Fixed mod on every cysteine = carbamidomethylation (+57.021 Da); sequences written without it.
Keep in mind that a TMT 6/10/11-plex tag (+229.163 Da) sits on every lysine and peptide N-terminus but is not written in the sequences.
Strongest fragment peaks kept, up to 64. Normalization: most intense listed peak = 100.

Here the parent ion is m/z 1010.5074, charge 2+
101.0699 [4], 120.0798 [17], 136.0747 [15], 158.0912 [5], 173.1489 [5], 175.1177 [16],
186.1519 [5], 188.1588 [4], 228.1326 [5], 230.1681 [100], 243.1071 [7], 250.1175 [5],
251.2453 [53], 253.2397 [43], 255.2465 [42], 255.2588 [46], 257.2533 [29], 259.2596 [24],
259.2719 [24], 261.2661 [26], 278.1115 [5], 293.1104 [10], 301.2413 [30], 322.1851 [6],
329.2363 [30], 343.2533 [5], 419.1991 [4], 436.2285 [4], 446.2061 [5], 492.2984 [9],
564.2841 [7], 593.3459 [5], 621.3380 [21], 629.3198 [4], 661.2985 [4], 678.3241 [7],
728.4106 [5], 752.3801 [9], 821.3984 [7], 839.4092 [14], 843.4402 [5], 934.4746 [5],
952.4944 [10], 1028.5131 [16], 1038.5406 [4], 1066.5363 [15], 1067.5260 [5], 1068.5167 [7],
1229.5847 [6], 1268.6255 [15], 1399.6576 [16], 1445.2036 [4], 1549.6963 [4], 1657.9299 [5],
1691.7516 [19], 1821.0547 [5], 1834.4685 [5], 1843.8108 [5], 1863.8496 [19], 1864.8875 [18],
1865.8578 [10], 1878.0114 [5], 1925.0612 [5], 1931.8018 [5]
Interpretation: VYEMSLNYLNQNFR
Estimated probability: 0.99
Modified residues: only the fixed ones | Matched intensity: 47% | Backbone bonds with an ion: 13 of 13 | Protein: Vitellogenin domain-containing protein (MGAL_10B060088, A0A8B6F476) | Protein's organism: Mytilus galloprovincialis | Neutral mass: 2019.000 Da
Peak assignments:
101.0699 [4] (imm. Q), 120.0798 [17] (imm. F), 136.0747 [15] (imm. Y), 158.0912 [5] (y1-NH3), 173.1489 [5] (unassigned), 175.1177 [16] (y1),
186.1519 [5] (unassigned), 188.1588 [4] (unassigned), 228.1326 [5] (unassigned), 230.1681 [100] (cleaved tag), 243.1071 [7] (unassigned), 250.1175 [5] (unassigned),
251.2453 [53] (unassigned), 253.2397 [43] (unassigned), 255.2465 [42] (unassigned), 255.2588 [46] (unassigned), 257.2533 [29] (unassigned), 259.2596 [24] (unassigned),
259.2719 [24] (unassigned), 261.2661 [26] (unassigned), 278.1115 [5] (unassigned), 293.1104 [10] (unassigned), 301.2413 [30] (a1), 322.1851 [6] (y2),
329.2363 [30] (b1), 343.2533 [5] (unassigned), 419.1991 [4] (y3-NH3), 436.2285 [4] (y3), 446.2061 [5] (int. MSLN), 492.2984 [9] (b2),
564.2841 [7] (y4), 593.3459 [5] (a3), 621.3380 [21] (b3), 629.3198 [4] (unassigned), 661.2985 [4] (y5-NH3), 678.3241 [7] (y5),
728.4106 [5] (unassigned), 752.3801 [9] (b4), 821.3984 [7] (b5-H2O), 839.4092 [14] (b5), 843.4402 [5] (unassigned), 934.4746 [5] (b6-H2O),
952.4944 [10] (b6), 1028.5131 [16] (unassigned), 1038.5406 [4] (a7), 1066.5363 [15] (b7), 1067.5260 [5] (unassigned), 1068.5167 [7] (y8),
1229.5847 [6] (b8), 1268.6255 [15] (y10), 1399.6576 [16] (y11), 1445.2036 [4] (unassigned), 1549.6963 [4] (unassigned), 1657.9299 [5] (unassigned),
1691.7516 [19] (y13), 1821.0547 [5] (unassigned), 1834.4685 [5] (unassigned), 1843.8108 [5] (unassigned), 1863.8496 [19] (unassigned), 1864.8875 [18] (unassigned),
1865.8578 [10] (unassigned), 1878.0114 [5] (unassigned), 1925.0612 [5] (unassigned), 1931.8018 [5] (unassigned)

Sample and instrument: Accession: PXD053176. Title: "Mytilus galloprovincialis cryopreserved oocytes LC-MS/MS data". The sample comes from Mytilus galloprovincialis. The sample: material: oocytes; multiplexed conditions: seawater control, DMSO 1.5 M, ethylene glycol 1.5 M, each cryoprotectant with flash freezing or monitored slow freezing; fraction: 7. Protease used: trypsin. Data were collected on LTQ Orbitrap Elite.